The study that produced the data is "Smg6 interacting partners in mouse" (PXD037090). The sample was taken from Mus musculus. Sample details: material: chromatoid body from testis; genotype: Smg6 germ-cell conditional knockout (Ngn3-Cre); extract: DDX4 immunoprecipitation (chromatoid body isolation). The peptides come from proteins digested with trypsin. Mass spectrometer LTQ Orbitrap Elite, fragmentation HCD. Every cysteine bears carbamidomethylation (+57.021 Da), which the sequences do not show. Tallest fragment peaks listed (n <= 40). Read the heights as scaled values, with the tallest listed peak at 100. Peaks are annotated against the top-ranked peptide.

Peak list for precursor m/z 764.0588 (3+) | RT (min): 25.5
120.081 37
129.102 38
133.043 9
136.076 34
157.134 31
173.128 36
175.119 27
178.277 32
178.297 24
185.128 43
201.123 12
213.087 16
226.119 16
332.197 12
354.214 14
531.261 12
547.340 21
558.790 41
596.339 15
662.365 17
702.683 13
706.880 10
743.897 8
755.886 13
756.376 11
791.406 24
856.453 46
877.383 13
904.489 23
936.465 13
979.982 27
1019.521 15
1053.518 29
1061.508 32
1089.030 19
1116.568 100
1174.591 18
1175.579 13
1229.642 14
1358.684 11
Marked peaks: 175.119 is y1 +R, 547.340 is y4 +LMK, 662.365 is y5 +D, 791.406 is y6 +E, 904.489 is y7 +L, 1019.521 is y8 +D, 1116.568 is y9 +P, 558.790 is y9²⁺, 1229.642 is y10 +L, 1358.684 is y11 +E, 743.897 is y12²⁺ +K, 856.453 is y14²⁺ +PQ, 936.465 is y15²⁺ +C, 979.982 is y16²⁺ +S, 1053.518 is y17²⁺ +F, 702.683 is y17³⁺, 1089.030 is y18²⁺ +A, 185.128 is b2 +IA, 332.197 is b3 +F, 1061.508 is b9, 531.261 is b9²⁺, 1174.591 is b10 +L, 157.134 is a2, 213.087 is int(PD), 226.119 is int(PQ), 354.214 is int(PQK), 596.339 is int(PQKEL), 120.081 is Imm-F, 133.043 is Imm-C(cam)
ID: IAFSCPQKELPDLEDLMKR - 99%
Monoisotopic mass: 2289.1497 Da
Backbone bonds with an ion: 15 of 18
From protein: Glyoxalase domain-containing protein 4 (Glod4, Q9CPV4)
Stretches of unproven order: P6-Q7, L16-K18